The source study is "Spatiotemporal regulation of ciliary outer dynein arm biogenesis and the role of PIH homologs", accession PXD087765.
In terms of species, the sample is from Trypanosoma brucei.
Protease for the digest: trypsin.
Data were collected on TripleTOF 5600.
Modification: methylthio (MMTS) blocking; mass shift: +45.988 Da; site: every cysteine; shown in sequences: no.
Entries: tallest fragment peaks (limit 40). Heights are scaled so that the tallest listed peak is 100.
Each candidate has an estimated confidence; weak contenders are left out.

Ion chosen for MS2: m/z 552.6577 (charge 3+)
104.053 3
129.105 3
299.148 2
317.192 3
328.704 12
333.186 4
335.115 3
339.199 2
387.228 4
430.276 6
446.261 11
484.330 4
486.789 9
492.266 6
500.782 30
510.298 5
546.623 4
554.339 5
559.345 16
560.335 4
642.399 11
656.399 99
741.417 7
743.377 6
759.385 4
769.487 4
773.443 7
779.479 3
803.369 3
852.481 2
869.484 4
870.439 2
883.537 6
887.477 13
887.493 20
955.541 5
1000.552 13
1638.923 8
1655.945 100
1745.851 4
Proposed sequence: KKGGLGTMNIPILADK [almost certain, 99%]
Mods: none
Elemental formula: C73H130N20O21S
Calculated monoisotopic mass: 1654.9440 Da
Error: +4.4 ppm
Share of listed intensity explained: 78%
Protein: thioredoxin-dependent peroxiredoxin (Tb09.160.4250, Q38EX8)
Location: 93-108
Measured neutral mass: 1654.951 Da
Order taken from the database: G3-L5, G6-T7, A14-K16
Fragment ions:
imm. M 104.053
b2++ 129.105
y6++ 328.704
y3 333.186
b8++ 387.228
y4 446.261
b5 484.330
b10-NH3++ 492.266
b10++ 500.782
int(PILAD) 510.298
y5 559.345
b7 642.399
y6 656.399
y7 769.487
b8 773.443
b9-H2O 869.484
b9-NH3 870.439
y8 883.537
b9 887.477
b10 1000.552
precursor 1655.945